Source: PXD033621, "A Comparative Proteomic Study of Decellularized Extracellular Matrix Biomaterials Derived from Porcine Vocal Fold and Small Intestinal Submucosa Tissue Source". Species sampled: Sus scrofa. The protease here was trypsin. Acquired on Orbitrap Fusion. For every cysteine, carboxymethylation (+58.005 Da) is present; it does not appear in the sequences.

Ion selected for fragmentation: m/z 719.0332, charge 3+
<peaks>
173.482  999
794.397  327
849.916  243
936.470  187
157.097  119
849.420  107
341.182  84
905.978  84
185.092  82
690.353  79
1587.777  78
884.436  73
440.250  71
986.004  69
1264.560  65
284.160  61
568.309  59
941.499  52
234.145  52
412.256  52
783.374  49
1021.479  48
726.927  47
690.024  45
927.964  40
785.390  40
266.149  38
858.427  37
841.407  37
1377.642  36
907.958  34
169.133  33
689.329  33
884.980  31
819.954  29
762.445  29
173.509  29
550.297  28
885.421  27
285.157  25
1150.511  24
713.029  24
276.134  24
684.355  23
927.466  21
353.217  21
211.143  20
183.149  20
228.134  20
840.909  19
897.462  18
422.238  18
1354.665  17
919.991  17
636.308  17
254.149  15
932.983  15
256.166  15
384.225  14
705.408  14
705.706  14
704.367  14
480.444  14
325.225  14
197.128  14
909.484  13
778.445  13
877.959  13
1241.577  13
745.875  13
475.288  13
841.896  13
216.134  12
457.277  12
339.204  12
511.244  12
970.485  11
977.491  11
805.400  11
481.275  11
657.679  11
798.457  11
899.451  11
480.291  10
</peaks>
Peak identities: {"y2": 234.15, "y5": 475.29, "y6": 636.31, "y7": 783.37, "y9": 1021.48, "y9^2": 511.24, "y10": 1150.51, "y11": 1264.56, "y12": 1377.64, "y12^2": 689.33, "y13^2": 745.88, "y14": 1587.78, "y14^2": 794.40, "y15^2": 858.43, "y16^2": 907.96, "y17^2": 936.47, "y18^2": 986.00, "y19^3": 690.02, "b2": 185.09, "b3": 284.16, "b4": 341.18, "b5": 440.25, "b6": 568.31, "b8": 778.45, "b15^2": 840.91, "y2-18": 216.13, "y5-18": 457.28, "y14-18^2": 785.39, "y15-18^2": 849.42, "y15-17^2": 849.92, "y16-17^2": 899.45, "y17-18^2": 927.47, "y17-17^2": 927.96, "y18-17^2": 977.49, "b3-18": 266.15, "b5-18": 422.24, "b6-18": 550.30, "a2": 157.10, "a3": 256.17, "a5": 412.26, "precursor-18^3": 713.03, "internal-PV-28": 169.13, "internal-PI-28": 183.15, "internal-PV": 197.13, "internal-PI": 211.14, "internal-VQ": 228.13, "internal-PVG": 254.15, "internal-GVQ": 285.16, "internal-QPI": 339.20, "internal-PVGV": 353.22, "internal-VGVQ": 384.23, "internal-PVGVQ": 481.28, "y19^3 iso1": 690.35, "b15^2 iso1": 841.41}
Interpretation: SPVGVQPILNEHTFCAGLSK
Chance of being right: 0.99
Molecular formula: C95H151N25O30S
Theoretical neutral mass: 2154.0779 Da
Mass error: -0.1 ppm
Bond coverage: 15 of 19
Precursor neutral mass: 2154.078 Da